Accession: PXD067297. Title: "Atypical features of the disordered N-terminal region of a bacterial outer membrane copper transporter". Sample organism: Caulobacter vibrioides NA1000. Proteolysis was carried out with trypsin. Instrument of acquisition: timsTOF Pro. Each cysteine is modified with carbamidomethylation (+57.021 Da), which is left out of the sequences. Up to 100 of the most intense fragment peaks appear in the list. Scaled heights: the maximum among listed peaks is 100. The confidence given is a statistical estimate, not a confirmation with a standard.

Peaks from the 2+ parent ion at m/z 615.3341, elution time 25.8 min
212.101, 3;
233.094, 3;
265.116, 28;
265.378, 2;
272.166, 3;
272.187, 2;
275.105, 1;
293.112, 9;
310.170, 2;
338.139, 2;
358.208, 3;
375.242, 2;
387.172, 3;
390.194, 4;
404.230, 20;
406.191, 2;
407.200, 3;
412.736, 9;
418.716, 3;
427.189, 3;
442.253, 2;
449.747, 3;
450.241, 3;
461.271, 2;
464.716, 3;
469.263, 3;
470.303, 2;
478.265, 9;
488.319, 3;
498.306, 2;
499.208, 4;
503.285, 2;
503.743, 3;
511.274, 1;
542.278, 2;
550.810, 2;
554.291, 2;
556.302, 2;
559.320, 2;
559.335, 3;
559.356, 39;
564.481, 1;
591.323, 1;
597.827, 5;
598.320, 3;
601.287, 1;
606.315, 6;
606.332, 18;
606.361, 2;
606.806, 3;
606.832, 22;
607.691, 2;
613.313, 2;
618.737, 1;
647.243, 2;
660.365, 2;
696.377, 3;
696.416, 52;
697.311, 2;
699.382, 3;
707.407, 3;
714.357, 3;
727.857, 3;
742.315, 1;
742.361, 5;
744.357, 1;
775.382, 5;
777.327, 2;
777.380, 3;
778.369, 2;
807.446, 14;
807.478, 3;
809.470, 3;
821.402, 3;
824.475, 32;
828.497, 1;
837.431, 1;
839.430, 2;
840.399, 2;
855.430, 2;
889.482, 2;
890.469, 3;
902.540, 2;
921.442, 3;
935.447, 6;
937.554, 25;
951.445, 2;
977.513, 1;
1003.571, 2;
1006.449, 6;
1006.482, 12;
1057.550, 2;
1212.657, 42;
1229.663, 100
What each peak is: 375.24 [y3] | 488.32 [y4] | 559.36 [y5] | 696.42 [y6] | 824.48 [y7] | 412.74 [y7²⁺] | 937.55 [y8] | 550.81 [y9²⁺] | 293.11 [b2] | 406.19 [b3] | 742.36 [b6] | 855.43 [b7] | 358.21 [y3-NH3] | 470.30 [y4-H2O] | 807.45 [y7-NH3] | 404.23 [y7-NH3²⁺] | 275.11 [b2-H2O] | 837.43 [b7-H2O] | 265.12 [a2] | 714.36 [a6] | 606.33 [precursor-H2O²⁺] | 606.83 [precursor-NH3²⁺] | 1229.66 [precursor]
Matches:
* EYIQHALLSR [99%]
Calculated monoisotopic mass: 1228.6564 Da; Mass error: -2.3 ppm; Bonds covered: 7 of 9; Taxon: Caulobacter vibrioides; Observed mass: 1228.654 Da; Stretches of unproven order: L8-R10